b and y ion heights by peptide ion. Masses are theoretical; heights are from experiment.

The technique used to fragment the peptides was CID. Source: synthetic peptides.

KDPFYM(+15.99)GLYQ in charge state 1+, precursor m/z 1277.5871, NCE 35
488.250 (20) b4
627.281 (20) y5
651.314 (150) b5
790.344 (90) y6
798.349 (150) b6
855.371 (40) b7
937.412 (30) y7
968.455 (519) b8
1034.465 (909) y8
1131.518 (999) b9
1149.492 (150) y9

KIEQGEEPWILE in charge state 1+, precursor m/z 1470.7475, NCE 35
556.309 (38) b5
657.361 (192) y5
685.352 (192) b6
786.403 (154) y6
814.394 (999) b7
911.447 (77) b8
1097.526 (230) b9
1100.526 (77) y9
1210.610 (653) b10
1323.694 (384) b11
1342.652 (115) y11

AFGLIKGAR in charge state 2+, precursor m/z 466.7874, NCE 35
175.119 (60) y1
219.113 (120) b2
246.156 (20) y2
272.682 (60) y5²⁺
276.134 (330) b3
303.178 (350) y3
329.224 (80) y6²⁺
344.213 (60) b7²⁺
357.735 (859) y7²⁺
389.218 (230) b4
431.272 (999) y4
502.302 (90) b5
544.357 (739) y5
630.397 (10) b6
657.441 (80) y6
687.419 (10) b7
714.462 (500) y7
758.456 (40) b8

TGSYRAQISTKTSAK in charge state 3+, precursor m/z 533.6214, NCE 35
159.076 (30) b2
218.150 (10) y2
246.108 (20) b3
305.182 (20) y3
318.659 (60) b6²⁺
361.706 (110) y7²⁺
382.688 (40) b7²⁺
406.230 (100) y4
409.172 (20) b4
418.248 (50) y8²⁺
439.230 (40) b8²⁺
482.746 (40) b9²⁺
517.796 (60) y10²⁺
565.273 (40) b5
595.846 (90) y11²⁺
597.317 (40) b11²⁺
635.372 (180) y6
636.310 (100) b6
647.841 (30) b12²⁺
677.378 (320) y12²⁺
691.357 (30) b13²⁺
720.894 (999) y13²⁺
722.404 (619) y7
726.876 (150) b14²⁺
749.405 (559) y14²⁺
764.369 (180) b7
835.488 (90) y8
877.453 (100) b8
964.485 (30) b9
1065.532 (30) b10

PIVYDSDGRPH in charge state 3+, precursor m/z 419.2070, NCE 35
156.077 (40) y1
205.119 (20) y3²⁺
211.144 (220) b2
233.630 (460) y4²⁺
253.130 (50) y2
291.143 (40) y5²⁺
310.213 (80) b3
334.659 (250) y6²⁺
392.173 (260) y7²⁺
409.231 (40) y3
466.252 (170) y4
473.276 (240) b4
502.246 (90) b9²⁺
523.239 (999) y9²⁺
550.772 (50) b10²⁺
579.781 (200) y10²⁺
581.279 (90) y5
588.303 (160) b5
668.311 (70) y6
675.335 (20) b6
783.338 (120) y7
790.362 (100) b7
946.401 (30) y8

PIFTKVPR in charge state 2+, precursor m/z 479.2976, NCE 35
175.119 (35) y1
211.144 (245) b2
272.172 (123) y2
300.695 (35) y5²⁺
343.715 (368) b6²⁺
358.213 (140) b3
371.240 (280) y3
374.229 (701) y6²⁺
392.242 (35) b7²⁺
430.771 (158) y7²⁺
459.260 (140) b4
499.335 (228) y4
587.355 (140) b5
600.383 (368) y5
686.424 (105) b6
747.451 (999) y6
860.535 (88) y7

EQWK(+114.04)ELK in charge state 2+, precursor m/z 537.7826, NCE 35
258.108 (120) b2
260.197 (919) y2
316.192 (40) y4²⁺
343.666 (70) b4²⁺
389.239 (500) y3
408.188 (70) b5²⁺
409.232 (100) y5²⁺
444.188 (999) b3
464.730 (110) b6²⁺
473.261 (230) y6²⁺
631.377 (390) y4
686.326 (400) b4
815.368 (969) b5
817.457 (170) y5
928.452 (709) b6
945.515 (80) y6

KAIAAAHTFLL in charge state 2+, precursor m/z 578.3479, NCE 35
200.139 (20) b2
245.186 (110) y2
313.223 (40) b3
332.200 (20) b7²⁺
351.203 (10) y6²⁺
382.724 (100) b8²⁺
384.261 (60) b4
392.254 (30) y3
455.298 (110) b5
456.259 (410) b9²⁺
478.782 (100) y9²⁺
493.302 (40) y4
512.801 (999) b10²⁺
514.300 (50) y10²⁺
526.335 (110) b6
630.361 (100) y5
663.394 (130) b7
701.398 (90) y6
764.441 (110) b8
772.435 (70) y7
843.472 (110) y8
911.510 (250) b9
956.556 (100) y9
1024.594 (50) b10
1027.594 (160) y10

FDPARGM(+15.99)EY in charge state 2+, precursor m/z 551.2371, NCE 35
182.081 (30) y1
263.103 (90) b2
420.189 (999) y7²⁺
460.700 (100) b8²⁺
477.703 (20) y8²⁺
515.181 (20) y4
587.294 (20) b5
671.282 (10) y5
742.319 (10) y6
791.350 (30) b7
839.372 (240) y7
920.393 (40) b8